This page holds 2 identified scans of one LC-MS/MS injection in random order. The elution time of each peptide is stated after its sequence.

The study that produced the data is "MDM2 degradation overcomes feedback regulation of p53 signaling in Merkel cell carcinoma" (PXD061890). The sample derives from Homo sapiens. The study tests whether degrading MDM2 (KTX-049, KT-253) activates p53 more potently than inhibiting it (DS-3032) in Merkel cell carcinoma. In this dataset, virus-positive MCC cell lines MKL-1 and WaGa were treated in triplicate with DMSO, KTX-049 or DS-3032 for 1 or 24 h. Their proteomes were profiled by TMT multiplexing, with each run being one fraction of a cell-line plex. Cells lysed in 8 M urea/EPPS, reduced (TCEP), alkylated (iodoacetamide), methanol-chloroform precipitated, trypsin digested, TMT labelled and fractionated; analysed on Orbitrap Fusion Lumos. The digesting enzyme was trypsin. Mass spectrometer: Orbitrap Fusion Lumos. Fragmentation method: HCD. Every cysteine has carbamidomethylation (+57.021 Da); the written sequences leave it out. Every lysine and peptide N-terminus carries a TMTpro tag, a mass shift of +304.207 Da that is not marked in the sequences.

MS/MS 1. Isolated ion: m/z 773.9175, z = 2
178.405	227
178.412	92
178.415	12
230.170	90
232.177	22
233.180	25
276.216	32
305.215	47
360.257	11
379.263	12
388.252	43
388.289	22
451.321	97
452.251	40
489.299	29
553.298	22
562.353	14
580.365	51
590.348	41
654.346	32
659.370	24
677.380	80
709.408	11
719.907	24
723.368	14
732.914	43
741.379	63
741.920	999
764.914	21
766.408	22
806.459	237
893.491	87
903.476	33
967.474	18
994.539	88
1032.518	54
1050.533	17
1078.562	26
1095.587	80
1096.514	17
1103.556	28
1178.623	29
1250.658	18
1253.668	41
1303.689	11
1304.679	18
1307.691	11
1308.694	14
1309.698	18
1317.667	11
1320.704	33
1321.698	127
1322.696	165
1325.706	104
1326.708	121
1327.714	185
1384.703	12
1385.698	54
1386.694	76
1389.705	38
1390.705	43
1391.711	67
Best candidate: M[Oxidation]TTSPEEK
Probability correct: 99%
Matched peaks: 305.215 tag ion, 451.321 y1, 452.251 b1, 489.299 b2-CH4SO, 553.298 b2, 562.353 y2-H2O, 580.365 y2, 590.348 b3-CH4SO, 654.346 b3, 677.380 b4-CH4SO, 709.408 y3, 723.368 b4-H2O, 741.379 b4, 741.920 parent-CH4SO^2+, 764.914 parent-H2O^2+, 806.459 y4, 893.491 y5, 903.476 b6-CH4SO, 967.474 b6, 994.539 y6, 1032.518 b7-CH4SO, 1078.562 y7-NH3, 1095.587 y7, 1096.514 b7
Elution time: 10.1 minutes

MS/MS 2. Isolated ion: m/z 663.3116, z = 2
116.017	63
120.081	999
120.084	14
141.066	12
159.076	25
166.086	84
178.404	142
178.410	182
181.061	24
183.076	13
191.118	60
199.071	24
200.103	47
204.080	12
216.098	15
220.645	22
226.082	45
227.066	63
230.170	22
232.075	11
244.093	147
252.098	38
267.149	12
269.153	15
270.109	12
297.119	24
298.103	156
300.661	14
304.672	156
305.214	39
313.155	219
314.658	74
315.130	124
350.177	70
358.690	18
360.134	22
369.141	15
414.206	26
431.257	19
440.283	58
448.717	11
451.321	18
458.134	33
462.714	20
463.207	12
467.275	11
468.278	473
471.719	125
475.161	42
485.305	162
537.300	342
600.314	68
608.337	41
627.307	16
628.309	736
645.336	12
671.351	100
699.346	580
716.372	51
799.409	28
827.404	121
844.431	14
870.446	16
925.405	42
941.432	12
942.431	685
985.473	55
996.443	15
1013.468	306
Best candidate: YCAQDAFF
Probability correct: 99%
Matched peaks: 120.081 imm(F), 166.086 y1, 200.103 internal AQ, 204.080 internal CA-CO, 216.098 internal QD-CO, 232.075 internal CA, 244.093 internal QD, 305.214 tag ion, 313.155 y2, 315.130 internal AQD, 360.134 internal CAQ, 440.283 a1, 468.278 b1, 475.161 internal CAQD, 600.314 a2, 628.309 b2, 671.351 a3, 699.346 b3, 799.409 a4, 827.404 b4, 925.405 b5-NH3, 942.431 b5, 985.473 a6, 996.443 b6-NH3, 1013.468 b6
Elution time: 53.3 minutes